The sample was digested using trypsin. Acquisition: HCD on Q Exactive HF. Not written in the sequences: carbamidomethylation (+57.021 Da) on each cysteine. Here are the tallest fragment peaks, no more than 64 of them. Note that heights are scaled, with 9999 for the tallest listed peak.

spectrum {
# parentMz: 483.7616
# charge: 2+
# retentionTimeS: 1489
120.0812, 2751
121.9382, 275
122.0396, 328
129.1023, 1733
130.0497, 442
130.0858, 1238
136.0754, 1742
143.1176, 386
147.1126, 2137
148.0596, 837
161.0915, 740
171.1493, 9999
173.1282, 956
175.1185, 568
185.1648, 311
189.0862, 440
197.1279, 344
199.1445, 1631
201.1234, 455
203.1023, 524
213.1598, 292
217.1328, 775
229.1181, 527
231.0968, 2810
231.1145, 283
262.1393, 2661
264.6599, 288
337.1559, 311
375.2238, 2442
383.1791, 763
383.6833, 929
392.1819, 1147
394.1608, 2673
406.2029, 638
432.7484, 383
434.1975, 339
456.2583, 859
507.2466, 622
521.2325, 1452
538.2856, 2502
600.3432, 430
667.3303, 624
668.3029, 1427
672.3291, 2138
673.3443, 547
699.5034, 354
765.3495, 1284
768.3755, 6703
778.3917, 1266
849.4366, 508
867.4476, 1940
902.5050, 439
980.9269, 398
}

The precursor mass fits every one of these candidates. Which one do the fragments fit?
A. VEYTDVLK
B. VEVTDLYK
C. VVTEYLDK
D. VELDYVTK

VVTEYLDK, choice C.

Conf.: 99%
Ions assigned:
y1 147.1126
y2 262.1393
y3 375.2238
y4 538.2856
y5 667.3303
y6 768.3755
y7 867.4476
b2 199.1445
y1-18 129.1023
y1-17 130.0858
y7-18 849.4366
a2 171.1493
int VT-28 173.1282
int VT 201.1234
int TE-28 203.1023
int LD 229.1181
int TE 231.0968
int YLD 392.1819
int TEY 394.1608
int TEYL 507.2466
imm Y 136.0754